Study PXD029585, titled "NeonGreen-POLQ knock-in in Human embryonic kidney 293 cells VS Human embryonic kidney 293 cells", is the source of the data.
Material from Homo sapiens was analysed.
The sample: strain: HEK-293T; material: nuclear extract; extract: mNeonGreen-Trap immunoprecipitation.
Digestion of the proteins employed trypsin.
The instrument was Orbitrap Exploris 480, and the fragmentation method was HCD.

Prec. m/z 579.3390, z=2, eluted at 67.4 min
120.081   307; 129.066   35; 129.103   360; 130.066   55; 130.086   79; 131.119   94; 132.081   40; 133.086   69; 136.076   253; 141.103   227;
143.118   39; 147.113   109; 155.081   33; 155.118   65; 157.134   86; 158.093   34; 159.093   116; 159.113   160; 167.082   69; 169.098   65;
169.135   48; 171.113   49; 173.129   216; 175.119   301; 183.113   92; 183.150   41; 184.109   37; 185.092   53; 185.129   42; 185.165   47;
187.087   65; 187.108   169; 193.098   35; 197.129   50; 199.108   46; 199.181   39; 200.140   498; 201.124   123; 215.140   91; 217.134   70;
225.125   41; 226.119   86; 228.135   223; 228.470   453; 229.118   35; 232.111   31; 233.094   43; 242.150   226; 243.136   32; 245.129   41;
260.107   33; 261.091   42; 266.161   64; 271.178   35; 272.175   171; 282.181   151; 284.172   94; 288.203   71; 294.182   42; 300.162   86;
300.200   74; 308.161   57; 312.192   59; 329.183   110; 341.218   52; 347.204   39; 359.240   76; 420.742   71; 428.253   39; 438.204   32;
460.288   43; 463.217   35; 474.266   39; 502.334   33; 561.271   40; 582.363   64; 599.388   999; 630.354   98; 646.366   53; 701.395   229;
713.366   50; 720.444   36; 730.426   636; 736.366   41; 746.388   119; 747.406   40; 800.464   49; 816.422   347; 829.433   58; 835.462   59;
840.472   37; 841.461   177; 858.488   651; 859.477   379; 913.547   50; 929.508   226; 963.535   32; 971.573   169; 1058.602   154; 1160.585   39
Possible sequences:
1. VSIQMPTIIR	almost certain
Calculated monoisotopic mass: 1156.6638 Da
Precursor error: -0.3 ppm
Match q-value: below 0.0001
Source protein: Zinc finger protein 260 (ZNF260, Q3ZCT1)
Position in protein: 116-125
Species: Homo sapiens
Measured neutral mass: 1156.663 Da
Residues the ladder does not order: T7-I8
Annotated peaks:
158.093 y_1-17
159.113 a_2
169.098 b_2-18
175.119 y_1
187.108 b_2
271.178 y_2-17
282.181 b_3-18
288.203 y_2
294.182 int(PTI-18)
300.200 y_5(2+)
312.192 int(PTI)
329.183 int(SIQ)
420.742 y_7-18(2+)
428.253 b_4
502.334 y_4
582.363 y_5-17
599.388 y_5
730.426 y_6
840.472 y_7-18
841.461 y_7-17
858.488 y_7
971.573 y_8
1058.602 y_9